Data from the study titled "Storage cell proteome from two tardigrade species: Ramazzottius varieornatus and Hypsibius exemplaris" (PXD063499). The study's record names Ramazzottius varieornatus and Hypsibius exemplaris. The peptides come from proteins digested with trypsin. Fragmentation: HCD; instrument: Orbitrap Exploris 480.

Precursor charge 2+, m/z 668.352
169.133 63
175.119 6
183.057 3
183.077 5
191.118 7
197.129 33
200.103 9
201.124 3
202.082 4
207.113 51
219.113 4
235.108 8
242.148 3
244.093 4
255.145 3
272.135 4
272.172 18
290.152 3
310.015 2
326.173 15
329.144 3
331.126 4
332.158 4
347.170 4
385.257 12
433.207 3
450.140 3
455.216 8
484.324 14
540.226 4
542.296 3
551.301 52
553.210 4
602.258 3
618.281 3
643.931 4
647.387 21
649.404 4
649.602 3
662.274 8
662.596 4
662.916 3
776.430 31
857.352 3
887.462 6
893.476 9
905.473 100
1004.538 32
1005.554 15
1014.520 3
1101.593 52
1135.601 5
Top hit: SFPVEEYVLPR (near certain)
Chemical formula: C63H94N14O18 | Calculated monoisotopic mass: 1334.6871 Da | Share of listed intensity explained: 79% | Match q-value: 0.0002 | Species: Ramazzottius varieornatus
Interpreted peaks:
y1	175.119
y2	272.172
y3	385.257
y4	484.324
y5	647.387
y6	776.430
y7	905.473
y8	1004.538
y9	1101.593
y9++	551.301
b2	235.108
b3	332.158
y2-NH3	255.145
y7-H2O	887.462
y9-H2O++	542.296
a2	207.113
int. PV-CO	169.133
int. PV	197.129
int. PVE	326.173
int. PVEE	455.216
int. PVEEY	618.281